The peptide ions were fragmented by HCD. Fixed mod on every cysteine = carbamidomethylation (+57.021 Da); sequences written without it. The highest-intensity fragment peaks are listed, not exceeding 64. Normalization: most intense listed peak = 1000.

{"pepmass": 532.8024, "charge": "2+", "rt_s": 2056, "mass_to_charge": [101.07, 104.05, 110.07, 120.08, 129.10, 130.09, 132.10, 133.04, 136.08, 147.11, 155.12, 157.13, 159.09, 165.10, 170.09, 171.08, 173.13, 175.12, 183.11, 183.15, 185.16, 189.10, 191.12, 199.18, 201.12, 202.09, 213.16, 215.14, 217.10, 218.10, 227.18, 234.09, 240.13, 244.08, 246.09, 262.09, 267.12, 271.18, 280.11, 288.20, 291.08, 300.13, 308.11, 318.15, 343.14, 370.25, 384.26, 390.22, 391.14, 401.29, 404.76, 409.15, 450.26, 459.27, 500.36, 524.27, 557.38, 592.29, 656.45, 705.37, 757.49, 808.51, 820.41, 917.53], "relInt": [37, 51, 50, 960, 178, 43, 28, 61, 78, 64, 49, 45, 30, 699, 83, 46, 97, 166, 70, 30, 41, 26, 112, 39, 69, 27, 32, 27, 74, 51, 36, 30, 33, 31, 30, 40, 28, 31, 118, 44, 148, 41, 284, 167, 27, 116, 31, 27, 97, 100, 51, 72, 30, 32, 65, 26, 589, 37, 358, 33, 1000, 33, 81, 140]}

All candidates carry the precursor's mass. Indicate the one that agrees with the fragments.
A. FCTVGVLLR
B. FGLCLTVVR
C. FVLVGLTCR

Selected: A, FCTVGVLLR.

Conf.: 99%
Fragment ions: 757.49 [y7], 120.08 [imm(F)], 557.38 [y5], 656.45 [y6], 308.11 [b2], 175.12 [y1], 917.53 [y8], 280.11 [a2], 370.25 [y7-18^2+], 401.29 [y3], 391.14 [b3-18], 173.13 [int. TV-28], 409.15 [b3], 183.11 [int. TV-18], 201.12 [int. TV], 500.36 [y4], 133.04 [imm(C(cam))], 288.20 [y2], 185.16 [int. VL-28], 262.09 [int. CT], 199.18 [int. LL-28], 227.18 [int. LL], 459.27 [y8^2+], 213.16 [int. VL], 244.08 [int. CT-18], 271.18 [y2-17], 384.26 [y3-17], 234.09 [int. CT-28], 450.26 [y8-18^2+]